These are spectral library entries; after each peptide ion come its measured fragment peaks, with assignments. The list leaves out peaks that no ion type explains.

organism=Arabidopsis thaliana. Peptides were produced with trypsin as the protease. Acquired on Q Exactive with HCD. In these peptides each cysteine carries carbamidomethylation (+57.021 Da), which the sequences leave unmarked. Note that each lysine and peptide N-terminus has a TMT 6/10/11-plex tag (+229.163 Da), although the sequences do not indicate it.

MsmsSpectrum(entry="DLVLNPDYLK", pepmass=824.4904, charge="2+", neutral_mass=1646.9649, ms2=[(230.1697,49,"whole tag"),(345.1962,59,"b1"),(376.2747,56,"y1"),(423.7539,9,"y5-H2O 2+"),(430.2845,21,"a2"),(458.2807,78,"b2"),(489.3599,30,"y2"),(529.3578,19,"a3"),(557.3483,93,"b3"),(652.4229,56,"y3"),(670.4338,58,"b4"),(756.4772,8,"a5"),(767.4460,12,"y4"),(784.4768,65,"b5"),(815.4785,7,"parent-H2O 2+"),(815.9741,14,"parent-NH3 2+"),(816.4719,16,"parent-NH3 2+ isotope"),(864.5023,100,"y5"),(961.5165,8,"y6-NH3"),(978.5476,40,"y6"),(996.5534,30,"b7"),(1091.6284,33,"y7"),(1159.6233,10,"b8"),(1190.7042,14,"y8"),(1303.7877,9,"y9")])
Estimated probability: 99%

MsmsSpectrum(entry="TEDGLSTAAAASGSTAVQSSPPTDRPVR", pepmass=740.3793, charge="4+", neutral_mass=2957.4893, ms2=[(143.0801,12,"int AA"),(175.1193,18,"y1"),(230.1700,18,"whole tag"),(527.3411,24,"y4"),(575.2894,19,"b3"),(632.3073,78,"b4"),(669.8613,13,"y12 2+"),(670.3654,13,"y12 2+ isotope"),(705.3812,15,"y13 2+"),(717.3978,11,"a5"),(745.3932,49,"b5"),(755.9021,16,"y14 2+"),(799.4134,17,"y15 2+"),(814.4150,37,"b6-H2O"),(827.9291,57,"y16 2+"),(832.4274,25,"b6"),(862.4345,11,"y17-H2O 2+"),(871.4444,98,"y17 2+"),(906.9642,100,"y18 2+"),(915.4643,31,"b7-H2O"),(920.4860,20,"y8-NH3"),(933.4797,24,"b7"),(942.4809,74,"y19 2+"),(977.9999,70,"y20 2+"),(1004.5067,17,"b8"),(1013.5118,23,"y21 2+"),(1321.6780,11,"y12-NH3")])
Estimated probability: 99%

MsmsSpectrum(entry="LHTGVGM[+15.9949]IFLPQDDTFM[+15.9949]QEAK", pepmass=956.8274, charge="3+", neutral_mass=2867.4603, ms2=[(120.0797,6,"immonium F"),(226.1167,8,"int PQ"),(230.1692,21,"whole tag"),(341.1429,7,"int PQD"),(376.2755,22,"y1"),(397.7400,41,"b6 2+"),(447.3140,28,"y2"),(456.1700,13,"int PQDD"),(471.2570,100,"b7 2+"),(527.7993,47,"b8 2+"),(576.3491,15,"y3"),(601.3329,15,"b9 2+"),(704.4101,15,"y4"),(737.4536,8,"b5"),(745.8683,6,"y11-CH4SO 2+"),(746.3666,8,"y11-CH4SO 2+ isotope"),(777.8633,13,"y11 2+"),(787.4465,13,"y5-CH4SO"),(794.4690,7,"b6"),(851.4502,7,"y5"),(941.5150,12,"b7"),(998.5062,10,"y6"),(1054.5759,8,"b8"),(1137.6594,9,"b9-CH4SO"),(1314.7319,13,"b10"),(1554.7119,12,"y11"),(1555.7269,12,"y11 isotope")])
Estimated probability: 99%

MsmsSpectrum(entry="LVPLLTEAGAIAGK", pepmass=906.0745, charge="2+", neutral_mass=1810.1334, ms2=[(211.1436,6,"int PL"),(230.1696,46,"whole tag"),(315.2585,25,"a1"),(343.2532,92,"b1"),(376.2749,11,"y1"),(414.3266,21,"a2"),(433.2964,22,"y2"),(442.3220,100,"b2"),(504.3334,28,"y3"),(617.4175,12,"y4"),(652.4588,9,"b4"),(688.4531,6,"y5"),(745.4756,15,"y6"),(765.5414,7,"b5"),(816.5150,13,"y7"),(945.5581,6,"y8"),(1046.6027,10,"y9"),(1369.8260,13,"y12")])
Estimated probability: 99%